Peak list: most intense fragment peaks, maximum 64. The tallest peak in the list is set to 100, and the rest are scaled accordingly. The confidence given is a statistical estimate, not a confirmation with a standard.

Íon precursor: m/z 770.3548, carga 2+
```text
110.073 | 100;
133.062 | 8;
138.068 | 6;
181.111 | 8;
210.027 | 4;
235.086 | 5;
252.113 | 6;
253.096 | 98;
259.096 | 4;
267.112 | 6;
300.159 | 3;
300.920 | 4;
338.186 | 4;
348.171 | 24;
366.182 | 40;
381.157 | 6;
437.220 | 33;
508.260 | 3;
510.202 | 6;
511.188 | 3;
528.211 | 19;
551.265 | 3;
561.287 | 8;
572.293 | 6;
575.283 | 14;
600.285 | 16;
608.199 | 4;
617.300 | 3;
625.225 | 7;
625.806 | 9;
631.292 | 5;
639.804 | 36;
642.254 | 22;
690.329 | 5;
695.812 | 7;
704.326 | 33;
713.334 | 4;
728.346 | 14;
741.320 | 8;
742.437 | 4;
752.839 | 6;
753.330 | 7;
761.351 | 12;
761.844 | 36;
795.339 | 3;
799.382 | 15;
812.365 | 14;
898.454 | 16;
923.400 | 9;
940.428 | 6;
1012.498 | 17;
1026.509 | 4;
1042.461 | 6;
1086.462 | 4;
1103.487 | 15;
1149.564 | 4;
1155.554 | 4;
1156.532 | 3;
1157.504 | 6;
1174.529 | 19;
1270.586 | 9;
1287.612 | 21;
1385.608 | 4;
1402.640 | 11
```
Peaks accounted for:
| m/z | ion |
|---|---|
| 133.06 | y1 |
| 528.21 | y4 |
| 642.25 | y5 |
| 741.32 | y6 |
| 812.37 | y7 |
| 940.43 | y8 |
| 1103.49 | y9 |
| 1174.53 | y10 |
| 1287.61 | y11 |
| 1402.64 | y12 |
| 253.10 | b2 |
| 366.18 | b3 |
| 437.22 | b4 |
| 600.29 | b5 |
| 728.35 | b6 |
| 799.38 | b7 |
| 898.45 | b8 |
| 1012.50 | b9 |
| 1149.56 | b10 |
| 575.28 | b10 2+ |
| 639.80 | b11 2+ |
| 704.33 | b12 2+ |
| 510.20 | y4-H2O |
| 511.19 | y4-NH3 |
| 625.23 | y5-NH3 |
| 795.34 | y7-NH3 |
| 923.40 | y8-NH3 |
| 1086.46 | y9-NH3 |
| 1157.50 | y10-NH3 |
| 1270.59 | y11-NH3 |
| 1385.61 | y12-NH3 |
| 235.09 | b2-H2O |
| 348.17 | b3-H2O |
| 631.29 | b11-NH3 2+ |
| 695.81 | b12-NH3 2+ |
| 338.19 | a3 |
| 572.29 | a5 |
| 761.35 | precursor-H2O 2+ |
| 761.84 | precursor-NH3 2+ |
| 252.11 | int(NH) |
| 259.10 | int(EE) |
| 267.11 | int(HE) |
| 300.16 | int(DIA) |
| 381.16 | int(NHE) |
| 110.07 | imm(H) |
Possible sequences:
* HDIAYQAVNHEEN: 0.99
Molecular formula: C65H94N20O24
Error: +13.0 ppm
Matched intensity: 89%
Bonds covered: 12 of 12
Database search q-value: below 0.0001
Observed mass: 1538.695 Da
Order taken from the database: none

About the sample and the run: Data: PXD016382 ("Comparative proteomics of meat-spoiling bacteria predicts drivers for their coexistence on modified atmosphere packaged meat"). Sample details: material: bacterial cells; medium: meat simulation medium; time: exponential growth phase. Protease for the digest: trypsin. Fragmentation by HCD; spectra measured on Q Exactive HF-X.